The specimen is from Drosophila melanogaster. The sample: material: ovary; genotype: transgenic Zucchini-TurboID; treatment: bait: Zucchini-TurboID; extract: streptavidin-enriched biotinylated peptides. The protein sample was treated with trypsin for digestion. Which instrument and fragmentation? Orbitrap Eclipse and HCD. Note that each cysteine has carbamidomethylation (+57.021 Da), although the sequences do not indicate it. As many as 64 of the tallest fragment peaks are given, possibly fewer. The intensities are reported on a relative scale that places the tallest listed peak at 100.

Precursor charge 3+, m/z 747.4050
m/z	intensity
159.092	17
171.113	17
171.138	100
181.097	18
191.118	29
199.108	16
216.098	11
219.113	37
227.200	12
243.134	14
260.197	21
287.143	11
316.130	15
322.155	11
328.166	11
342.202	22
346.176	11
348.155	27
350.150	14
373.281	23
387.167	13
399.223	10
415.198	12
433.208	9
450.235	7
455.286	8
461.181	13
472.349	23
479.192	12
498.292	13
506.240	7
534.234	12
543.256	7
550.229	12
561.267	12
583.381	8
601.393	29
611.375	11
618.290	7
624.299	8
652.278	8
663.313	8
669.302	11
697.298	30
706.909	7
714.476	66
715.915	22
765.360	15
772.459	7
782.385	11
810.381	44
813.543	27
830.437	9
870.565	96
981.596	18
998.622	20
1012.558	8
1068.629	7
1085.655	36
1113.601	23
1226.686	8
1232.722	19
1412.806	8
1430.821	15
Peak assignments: 870.565 [y(8)], 714.476 [y(6)], 810.381 [b(6)], 219.113 [b(2)], 1085.655 [y(10)], 697.298 [b(5)], 191.118 [a(2)], 601.393 [y(5)], 813.543 [y(7)], 348.155 [b(3)], 373.281 [y(3)], 472.349 [y(4)], 715.915 [y(13)^2], 342.202 [internal VLE], 260.197 [y(2)], 998.622 [y(9)], 1232.722 [y(11)], 181.097 [internal PT-H2O], 981.596 [y(9)-NH3], 159.092 [imm(W)], 171.113 [internal PT-CO], 199.108 [internal PT], 316.130 [internal EW], 1430.821 [y(13)], 350.150 [internal WY], 243.134 [internal LE], 387.167 [internal AEW], 461.181 [internal EWY-H2O], 479.192 [internal EWY], 561.267 [internal PTFSQ], 550.229 [internal AEWY], 534.234 [b(4)], 322.155 [internal WY-CO], 328.166 [internal PTF-H2O], 782.385 [a(6)], 346.176 [internal PTF], 669.302 [a(5)], 216.098 [internal SQ], 399.223 [internal GVLE], 433.208 [internal PTFS], 455.286 [internal LEVL], 1412.806 [y(13)-H2O], 583.381 [y(5)-H2O], 618.290 [internal PTFSQG], 506.240 [a(4)], 772.459 [y(14)^2], 706.909 [y(13)-H2O^2], 1068.629 [y(10)-NH3]
Suggested sequence: FAEWYLPTFSQGVLEVLLK
Confidence: 0.99
Alternatives: none
Modifications: none
Theoretical neutral mass: 2239.1929 Da
Cleavages seen: 15 of 18
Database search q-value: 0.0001
From protein: GH01576p (msk, Q86NK4)
Organism: Drosophila melanogaster
Neutral mass: 2239.193 Da